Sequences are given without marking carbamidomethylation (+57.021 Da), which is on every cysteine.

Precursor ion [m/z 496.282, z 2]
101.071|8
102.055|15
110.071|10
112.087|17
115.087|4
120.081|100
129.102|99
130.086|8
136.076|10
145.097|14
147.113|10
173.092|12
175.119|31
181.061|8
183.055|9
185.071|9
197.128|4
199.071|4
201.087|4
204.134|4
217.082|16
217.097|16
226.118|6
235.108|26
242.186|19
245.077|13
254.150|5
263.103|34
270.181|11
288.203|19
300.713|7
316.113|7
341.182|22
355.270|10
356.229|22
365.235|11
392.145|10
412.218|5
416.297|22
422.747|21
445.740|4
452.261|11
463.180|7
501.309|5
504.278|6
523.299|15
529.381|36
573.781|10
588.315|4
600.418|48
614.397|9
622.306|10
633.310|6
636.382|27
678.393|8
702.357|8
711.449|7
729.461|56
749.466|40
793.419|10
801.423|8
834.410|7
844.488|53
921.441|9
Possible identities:
1) FDEALKLR 99%
Chemical formula: C45H74N12O13; Monoisotopic mass: 990.5498 Da; Matched intensity: 57%; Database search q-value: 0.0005; Protein match: ATP-dependent 6-phosphofructokinase, muscle type (PFKM, P08237); Protein positions: 367-374; Taxon: Homo sapiens; Observed mass: 990.549 Da; Residues the ladder does not order: none
Ions assigned:
175.119  y1
288.203  y2
416.297  y3
529.381  y4
600.418  y5
300.713  y5(2+)
729.461  y6
365.235  y6(2+)
844.488  y7
422.747  y7(2+)
263.103  b2
392.145  b3
463.180  b4
711.449  y6-H2O
356.229  y6-H2O(2+)
235.108  a2
173.092  int. EA-CO
201.087  int. EA
217.082  int. DE-CO
242.186  int. LK
245.077  int. DE
316.113  int. DEA
355.270  int. LKL
102.055  immonium E
112.087  immonium R-NH3
120.081  immonium F

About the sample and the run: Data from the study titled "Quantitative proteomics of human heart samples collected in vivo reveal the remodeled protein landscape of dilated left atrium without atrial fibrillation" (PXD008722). The material is from Homo sapiens. Experimental condition: material: right atrium biopsy; clinical group: mitral valve regurgitation; fraction: 1. The proteins had been digested by trypsin. How were the spectra acquired? On Q Exactive, using HCD.